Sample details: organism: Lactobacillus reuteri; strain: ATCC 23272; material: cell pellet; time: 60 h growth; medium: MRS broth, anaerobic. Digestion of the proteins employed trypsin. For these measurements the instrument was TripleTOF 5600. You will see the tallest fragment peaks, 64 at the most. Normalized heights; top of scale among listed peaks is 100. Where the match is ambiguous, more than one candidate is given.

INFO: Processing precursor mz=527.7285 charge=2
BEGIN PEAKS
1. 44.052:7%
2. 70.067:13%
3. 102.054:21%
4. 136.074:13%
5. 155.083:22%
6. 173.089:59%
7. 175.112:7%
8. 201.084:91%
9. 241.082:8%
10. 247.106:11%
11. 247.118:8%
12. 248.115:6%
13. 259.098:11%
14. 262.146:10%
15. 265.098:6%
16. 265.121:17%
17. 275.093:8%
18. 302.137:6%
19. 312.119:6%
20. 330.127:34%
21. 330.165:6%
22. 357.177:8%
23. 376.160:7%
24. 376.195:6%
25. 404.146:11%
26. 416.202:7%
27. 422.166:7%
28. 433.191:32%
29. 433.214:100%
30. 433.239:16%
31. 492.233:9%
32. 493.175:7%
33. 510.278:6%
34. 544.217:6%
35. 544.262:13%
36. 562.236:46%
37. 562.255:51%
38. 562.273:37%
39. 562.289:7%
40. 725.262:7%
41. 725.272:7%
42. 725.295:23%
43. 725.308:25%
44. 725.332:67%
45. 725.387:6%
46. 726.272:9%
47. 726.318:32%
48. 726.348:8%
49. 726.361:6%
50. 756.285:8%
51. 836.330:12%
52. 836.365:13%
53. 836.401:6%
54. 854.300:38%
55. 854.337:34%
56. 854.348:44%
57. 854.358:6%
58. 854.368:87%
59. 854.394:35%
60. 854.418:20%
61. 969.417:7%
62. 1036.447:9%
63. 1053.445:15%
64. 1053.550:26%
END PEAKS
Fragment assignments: 175.112 = y_1+ +R, 262.146 = y_2+ +S, 376.195 = y_3+ +N, 433.214 = y_4+ +G, 562.255 = y_5+ +E, 725.332 = y_6+ +Y, 854.368 = y_7+ +E, 201.084 = b_2+ +AE, 330.127 = b_3+ +E, 493.175 = b_4+ +Y, 416.202 = y_4-NH3+, 544.262 = y_5-H2O+, 836.365 = y_7-H2O+, 312.119 = b_3-H2O+, 173.089 = a_2+, 302.137 = a_3+, 259.098 = internal-GNS, 102.054 = Imm-E, 136.074 = Imm-Y
Rank 1: AEEYEGNSR
ID confidence: near certain
Next best: none found
Monoisotopic mass: 1053.4363 Da
Precursor error: +5.8 ppm
Matched intensity: 47%
Bond coverage: 7 of 8
Protein match: Glucokinase (Lreu_1206, A5VKT9)
Protein positions: 201-209
Species: Limosilactobacillus reuteri
Observed mass: 1053.442 Da